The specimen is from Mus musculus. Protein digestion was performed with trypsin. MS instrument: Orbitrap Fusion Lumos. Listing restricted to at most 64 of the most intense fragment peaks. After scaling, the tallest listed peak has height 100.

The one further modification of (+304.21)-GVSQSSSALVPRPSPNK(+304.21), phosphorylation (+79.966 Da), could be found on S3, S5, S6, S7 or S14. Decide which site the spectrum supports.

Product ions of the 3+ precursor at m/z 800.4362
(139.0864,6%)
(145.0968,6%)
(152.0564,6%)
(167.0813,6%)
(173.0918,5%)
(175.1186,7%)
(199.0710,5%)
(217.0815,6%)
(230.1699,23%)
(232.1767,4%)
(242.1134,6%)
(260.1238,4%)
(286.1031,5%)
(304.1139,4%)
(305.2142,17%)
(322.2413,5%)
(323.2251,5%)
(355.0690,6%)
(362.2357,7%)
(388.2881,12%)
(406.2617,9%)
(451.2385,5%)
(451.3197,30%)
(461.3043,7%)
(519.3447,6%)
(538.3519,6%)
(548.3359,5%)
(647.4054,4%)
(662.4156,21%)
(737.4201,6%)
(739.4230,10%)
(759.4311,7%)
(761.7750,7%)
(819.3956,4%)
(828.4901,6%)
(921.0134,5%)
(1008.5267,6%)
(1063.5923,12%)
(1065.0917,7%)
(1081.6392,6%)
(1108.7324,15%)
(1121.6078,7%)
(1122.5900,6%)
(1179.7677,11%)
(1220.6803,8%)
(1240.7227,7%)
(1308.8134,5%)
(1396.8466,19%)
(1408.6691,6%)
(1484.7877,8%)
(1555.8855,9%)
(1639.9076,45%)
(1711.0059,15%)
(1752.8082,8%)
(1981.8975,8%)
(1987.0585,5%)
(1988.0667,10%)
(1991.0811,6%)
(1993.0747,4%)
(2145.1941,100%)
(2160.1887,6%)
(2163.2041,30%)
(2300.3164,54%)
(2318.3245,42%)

There is a fit between b8 at 1008.5267, b9 at 1121.6078 and b10 at 1220.6803 and S14, and none between b8 at 1008.5267, b9 at 1121.6078 and b10 at 1220.6803 and S7. Compatible with b8 at 1008.5267, b9 at 1121.6078 and b10 at 1220.6803: S14. Not compatible: S6. Evidence: b8 at 1008.5267, b9 at 1121.6078 and b10 at 1220.6803. Fits S14. Does not fit S5. Modification site S14, peptide (+304.21)-GVSQSSSALVPRPS(+79.97)PNK(+304.21).

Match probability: 99%
Explained peaks: 451.3197 y1 +K(+304.21), 662.4156 y3 +PN, 362.2357 b1 +(+304.21)-G, 461.3043 b2 +V, 548.3359 b3 +S, 1008.5267 b8, 1121.6078 b9 +L, 1220.6803 b10 +V, 737.4201 b12^2+ +PR, 828.4901 y5-H3PO4, 1081.6392 y7-H3PO4, 647.4054 y9-H3PO4^2+, 921.0134 y15-H3PO4^2+, 1639.9076 b14-H3PO4, 305.2142 intact tag